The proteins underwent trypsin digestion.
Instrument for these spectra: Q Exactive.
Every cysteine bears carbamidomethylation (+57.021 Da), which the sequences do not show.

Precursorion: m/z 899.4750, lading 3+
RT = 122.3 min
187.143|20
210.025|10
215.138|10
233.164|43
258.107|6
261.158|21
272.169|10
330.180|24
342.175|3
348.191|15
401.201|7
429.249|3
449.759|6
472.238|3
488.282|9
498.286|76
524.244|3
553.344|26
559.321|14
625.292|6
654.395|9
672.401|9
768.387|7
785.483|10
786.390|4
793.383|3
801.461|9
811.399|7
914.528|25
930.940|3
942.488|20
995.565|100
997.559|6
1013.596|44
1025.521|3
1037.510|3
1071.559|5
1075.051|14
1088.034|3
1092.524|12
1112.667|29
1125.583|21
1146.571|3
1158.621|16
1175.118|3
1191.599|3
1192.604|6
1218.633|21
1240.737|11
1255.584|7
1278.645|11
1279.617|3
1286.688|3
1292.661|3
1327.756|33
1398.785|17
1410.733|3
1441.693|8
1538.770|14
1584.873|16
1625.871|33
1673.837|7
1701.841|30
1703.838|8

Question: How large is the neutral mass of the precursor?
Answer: A neutral mass of 2695.403 Da follows from (m/z − 1.00728) × 3.

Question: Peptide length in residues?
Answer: 24 amino acid residues.

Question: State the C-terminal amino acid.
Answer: R, arginine.

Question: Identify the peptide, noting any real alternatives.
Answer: {"LFSVTGLESHPELQYPPFTPAIPR": "99%"}

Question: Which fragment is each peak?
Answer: {"y(9)": 995.565, "y(9)^2": 498.286, "a(2)": 233.164, "y(14)": 1625.871, "b(15)": 1701.841, "y(5)": 553.344, "b(3)-H2O": 330.180, "b(2)": 261.158, "y(22)^2": 1218.633, "y(20)^2": 1125.583, "y(10)": 1158.621, "b(3)": 348.191, "b(14)": 1538.770, "y(19)^2": 1075.051, "y(2)": 272.169, "y(6)": 654.395, "y(7)": 801.461, "internal-TGLE": 401.201, "y(8)^2": 449.759, "b(10)": 1071.559, "b(12)-H2O": 1279.617, "y(21)^2": 1175.118, "b(4)-H2O": 429.249, "y(11)": 1286.688, "b(13)": 1410.733}

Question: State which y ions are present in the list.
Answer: y2, y5, y6, y7, y8, y9, y10, y11, y14, y19, y20, y21 and y22.

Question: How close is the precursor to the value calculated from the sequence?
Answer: The error is +0.8 ppm, given a calculated m/z of 899.4743.

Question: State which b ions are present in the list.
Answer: b2, b3, b10, b13, b14 and b15.